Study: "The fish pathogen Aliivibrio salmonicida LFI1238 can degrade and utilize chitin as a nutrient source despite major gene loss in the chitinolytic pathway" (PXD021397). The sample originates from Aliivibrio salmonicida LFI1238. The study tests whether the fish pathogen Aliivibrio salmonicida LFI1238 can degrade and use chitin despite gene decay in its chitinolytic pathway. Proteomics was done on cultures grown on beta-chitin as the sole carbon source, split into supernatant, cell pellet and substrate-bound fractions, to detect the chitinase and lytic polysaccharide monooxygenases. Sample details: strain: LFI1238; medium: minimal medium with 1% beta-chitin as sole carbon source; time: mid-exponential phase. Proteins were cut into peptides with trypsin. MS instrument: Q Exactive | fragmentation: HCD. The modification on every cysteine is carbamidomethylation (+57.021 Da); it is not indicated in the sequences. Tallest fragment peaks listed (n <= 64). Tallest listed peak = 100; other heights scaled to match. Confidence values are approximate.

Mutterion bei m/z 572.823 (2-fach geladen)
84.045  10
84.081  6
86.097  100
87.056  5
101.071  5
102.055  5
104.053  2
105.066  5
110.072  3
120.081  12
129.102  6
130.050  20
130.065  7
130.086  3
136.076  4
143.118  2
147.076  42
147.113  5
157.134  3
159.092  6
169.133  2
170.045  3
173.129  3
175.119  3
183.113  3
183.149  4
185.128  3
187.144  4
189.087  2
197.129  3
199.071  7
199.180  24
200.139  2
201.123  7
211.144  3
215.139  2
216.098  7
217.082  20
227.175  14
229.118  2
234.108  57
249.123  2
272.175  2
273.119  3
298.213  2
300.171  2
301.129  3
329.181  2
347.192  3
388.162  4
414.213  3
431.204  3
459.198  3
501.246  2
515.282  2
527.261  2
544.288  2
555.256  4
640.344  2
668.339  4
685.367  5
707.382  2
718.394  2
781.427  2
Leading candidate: IIASNWIISQ - confident
PTMs: none | Formula: C53H85N13O15 | Matched intensity: 76% | Cleavages seen: 6 of 9 | Protein's organism: Aliivibrio salmonicida | Order not shown by the fragments: S4-W6
Fragment matches: 84.045 Q-17 immonium, 86.097 L/I immonium, 87.056 N immonium, 101.071 Q immonium, 130.050 y_1-17, 147.076 y_1, 157.134 IA-28 internal, 159.092 W immonium, 173.129 IS-28 internal, 183.113 IS-18 internal, 185.128 IA internal, 199.180 a_2, 201.123 IS internal, 216.098 y_2-18, 217.082 y_2-17, 227.175 b_2, 234.108 y_2, 272.175 WI-28 internal, 273.119 ASN internal, 298.213 b_3, 300.171 WI internal, 301.129 NW internal, 329.181 y_3-18, 347.192 y_3, 388.162 SNW internal, 414.213 NWI internal, 459.198 ASNW internal, 501.246 SNWI internal, 668.339 b_6-17, 685.367 b_6, 781.427 b_7-17